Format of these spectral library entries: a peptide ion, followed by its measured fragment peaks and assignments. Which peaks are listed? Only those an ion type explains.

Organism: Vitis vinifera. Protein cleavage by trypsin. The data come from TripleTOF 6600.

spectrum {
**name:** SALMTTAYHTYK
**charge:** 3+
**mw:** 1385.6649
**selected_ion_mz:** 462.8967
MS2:
104.055 : 7% (Imm-M)
131.081 : 100% (a2+)
136.078 : 10% (Imm-Y)
159.077 : 50% (b2+)
160.078 : 15% (b2+ isotope)
272.164 : 10% (b3+)
391.705 : 7% (y6++)
410.207 : 10% (y10+++)
411.224 : 7% (y3+)
442.223 : 7% (y7++)
492.750 : 32% (y8++)
548.290 : 7% (y4+)
558.260 : 39% (y9++)
614.825 : 22% (y10++)
711.351 : 18% (y5+)
782.399 : 17% (y6+)
883.440 : 13% (y7+)
984.475 : 32% (y8+)
985.495 : 10% (y8+ isotope)
}
Conf.: high